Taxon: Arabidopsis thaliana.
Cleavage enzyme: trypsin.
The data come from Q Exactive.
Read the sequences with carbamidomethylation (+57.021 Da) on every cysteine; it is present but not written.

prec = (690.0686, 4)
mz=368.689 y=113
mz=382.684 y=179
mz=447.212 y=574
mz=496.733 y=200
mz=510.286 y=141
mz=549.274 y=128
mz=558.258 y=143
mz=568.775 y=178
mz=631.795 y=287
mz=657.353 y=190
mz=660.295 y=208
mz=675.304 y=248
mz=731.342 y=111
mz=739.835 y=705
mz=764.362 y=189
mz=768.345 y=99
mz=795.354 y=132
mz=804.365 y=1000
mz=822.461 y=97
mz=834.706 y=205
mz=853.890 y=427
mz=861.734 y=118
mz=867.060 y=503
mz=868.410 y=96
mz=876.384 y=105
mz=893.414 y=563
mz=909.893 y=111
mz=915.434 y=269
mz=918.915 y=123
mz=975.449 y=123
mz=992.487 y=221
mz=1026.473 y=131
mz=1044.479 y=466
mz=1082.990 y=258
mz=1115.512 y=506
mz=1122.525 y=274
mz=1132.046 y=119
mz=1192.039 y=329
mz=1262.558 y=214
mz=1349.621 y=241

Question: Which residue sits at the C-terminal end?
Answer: Residue: threonine (T).

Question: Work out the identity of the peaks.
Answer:
m/z 510.286: y4
m/z 657.353: y5
m/z 915.434: y7
m/z 1044.479: y8
m/z 1115.512: y9
m/z 558.258: y9^2
m/z 1262.558: y10
m/z 631.795: y10^2
m/z 1349.621: y11
m/z 675.304: y11^2
m/z 739.835: y12^2
m/z 804.365: y13^2
m/z 853.890: y14^2
m/z 1082.990: y18^2
m/z 834.706: y21^3
m/z 867.060: y22^3
m/z 1026.473: y8-18
m/z 795.354: y13-18^2
m/z 909.893: y15-17^2

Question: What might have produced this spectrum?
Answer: {"SAPLSHNSQEVEESFAEEEFRHPT": 0.99}